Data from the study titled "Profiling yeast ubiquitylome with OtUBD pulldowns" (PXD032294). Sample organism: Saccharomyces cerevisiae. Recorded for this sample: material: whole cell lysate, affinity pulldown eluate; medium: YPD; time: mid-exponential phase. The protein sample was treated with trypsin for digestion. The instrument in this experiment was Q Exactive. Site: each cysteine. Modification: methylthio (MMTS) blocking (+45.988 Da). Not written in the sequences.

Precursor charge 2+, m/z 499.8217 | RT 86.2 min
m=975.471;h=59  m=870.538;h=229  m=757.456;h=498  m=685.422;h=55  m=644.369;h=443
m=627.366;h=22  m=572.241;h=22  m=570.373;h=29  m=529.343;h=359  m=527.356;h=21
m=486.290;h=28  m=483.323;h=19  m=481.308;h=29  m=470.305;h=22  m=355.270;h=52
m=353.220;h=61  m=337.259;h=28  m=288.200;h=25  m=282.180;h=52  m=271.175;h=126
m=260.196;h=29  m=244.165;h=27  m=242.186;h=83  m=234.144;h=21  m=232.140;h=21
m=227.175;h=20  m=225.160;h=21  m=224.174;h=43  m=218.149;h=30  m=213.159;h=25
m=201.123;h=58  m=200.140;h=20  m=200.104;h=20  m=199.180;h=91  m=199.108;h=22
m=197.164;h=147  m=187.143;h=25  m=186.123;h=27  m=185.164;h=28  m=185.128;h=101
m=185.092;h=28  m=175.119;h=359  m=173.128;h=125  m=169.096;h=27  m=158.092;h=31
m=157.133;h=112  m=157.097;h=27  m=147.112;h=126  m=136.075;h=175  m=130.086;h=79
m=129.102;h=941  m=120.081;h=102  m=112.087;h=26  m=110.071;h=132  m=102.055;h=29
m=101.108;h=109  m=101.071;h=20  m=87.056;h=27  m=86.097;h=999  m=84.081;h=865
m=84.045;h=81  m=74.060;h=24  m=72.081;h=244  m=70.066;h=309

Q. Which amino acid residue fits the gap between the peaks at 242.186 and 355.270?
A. Observed difference: 113.084. Matching residue: leucine or isoleucine (L/I). Residue mass: 113.084.

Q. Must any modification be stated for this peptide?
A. No, none.

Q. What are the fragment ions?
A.
| m/z | ion |
|---|---|
| 84.045 | imm E-H2O |
| 84.081 | imm K-NH3 |
| 86.097 | imm L/I |
| 87.056 | imm N |
| 101.108 | a1 |
| 102.055 | imm E |
| 112.087 | imm R-NH3 |
| 158.092 | y1-NH3 |
| 175.119 | y1 |
| 224.174 | b2-H2O |
| 225.160 | b2-NH3 |
| 242.186 | b2 |
| 271.175 | y2-NH3 |
| 288.200 | y2 |
| 337.259 | b3-H2O |
| 355.270 | b3 |
| 644.369 | y5 |
| 757.456 | y6 |
| 870.538 | y7 |

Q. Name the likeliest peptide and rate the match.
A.
1. KILNEIIR (99%)

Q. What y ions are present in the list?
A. y1, y2, y5, y6 and y7.